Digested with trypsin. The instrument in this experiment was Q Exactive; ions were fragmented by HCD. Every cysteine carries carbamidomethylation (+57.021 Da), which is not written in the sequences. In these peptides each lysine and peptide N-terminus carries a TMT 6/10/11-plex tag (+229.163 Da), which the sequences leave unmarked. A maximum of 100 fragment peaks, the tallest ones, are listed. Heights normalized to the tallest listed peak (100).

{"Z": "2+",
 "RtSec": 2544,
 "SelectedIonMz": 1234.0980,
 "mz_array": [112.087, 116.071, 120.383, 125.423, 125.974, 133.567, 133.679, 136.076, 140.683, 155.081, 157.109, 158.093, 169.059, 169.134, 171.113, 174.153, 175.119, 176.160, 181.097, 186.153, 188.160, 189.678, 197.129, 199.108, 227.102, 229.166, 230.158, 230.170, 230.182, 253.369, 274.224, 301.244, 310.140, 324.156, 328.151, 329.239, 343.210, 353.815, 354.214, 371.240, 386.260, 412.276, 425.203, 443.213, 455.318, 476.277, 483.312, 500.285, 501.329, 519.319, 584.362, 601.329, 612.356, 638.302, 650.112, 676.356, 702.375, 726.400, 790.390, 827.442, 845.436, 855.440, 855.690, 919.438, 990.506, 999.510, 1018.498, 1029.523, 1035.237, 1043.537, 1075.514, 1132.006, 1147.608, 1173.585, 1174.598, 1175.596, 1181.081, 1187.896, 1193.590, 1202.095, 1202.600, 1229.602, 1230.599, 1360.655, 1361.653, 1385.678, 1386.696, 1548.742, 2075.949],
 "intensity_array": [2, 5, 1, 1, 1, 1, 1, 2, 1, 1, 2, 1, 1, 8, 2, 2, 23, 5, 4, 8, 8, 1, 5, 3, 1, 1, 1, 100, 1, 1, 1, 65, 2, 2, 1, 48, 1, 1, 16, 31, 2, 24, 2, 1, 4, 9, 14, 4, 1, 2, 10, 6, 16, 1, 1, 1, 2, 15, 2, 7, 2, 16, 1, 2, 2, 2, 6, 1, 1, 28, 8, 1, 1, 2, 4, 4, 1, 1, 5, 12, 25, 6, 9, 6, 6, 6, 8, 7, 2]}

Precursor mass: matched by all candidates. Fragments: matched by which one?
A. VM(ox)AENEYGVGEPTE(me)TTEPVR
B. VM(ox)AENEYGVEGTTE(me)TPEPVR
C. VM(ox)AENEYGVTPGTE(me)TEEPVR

Answer: A
Totals of matched b and y ions: 15 for A, 12 for B and 11 for C.

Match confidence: 0.90
Labelled peaks: {"y1": 175.12, "y3": 371.24, "y4": 500.29, "y5": 601.33, "y6": 702.38, "y7": 845.44, "y9": 1043.54, "y11": 1229.60, "y13": 1385.68, "y14": 1548.74, "b1": 329.24, "b2": 476.28, "b4": 676.36, "b5": 790.39, "b6": 919.44, "y1-H2O": 157.11, "y1-NH3": 158.09, "y3-NH3": 354.21, "b2-CH4SO": 412.28, "b3-CH4SO": 483.31, "b4-CH4SO": 612.36, "b5-CH4SO": 726.40, "b6-CH4SO": 855.44, "b7-CH4SO": 1018.50, "b9-CH4SO": 1174.60, "b11-CH4SO": 1360.66, "a1": 301.24, "a3": 519.32, "parent-CH4SO 2+": 1202.10, "internal-PV-CO": 169.13, "internal-PT-CO": 171.11, "internal-PT-H2O": 181.10, "internal-PV": 197.13, "internal-PT": 199.11, "internal-EP": 227.10, "internal-EPT-H2O": 310.14, "internal-EPT": 328.15, "internal-PTE(me)T": 443.21, "Imm-R-NH3": 112.09, "Imm-Y": 136.08, "tag ion": 230.17, "b9-CH4SO M+1": 1175.60, "parent-CH4SO 2+ M+1": 1202.60, "y11 M+1": 1230.60, "b11-CH4SO M+1": 1361.65}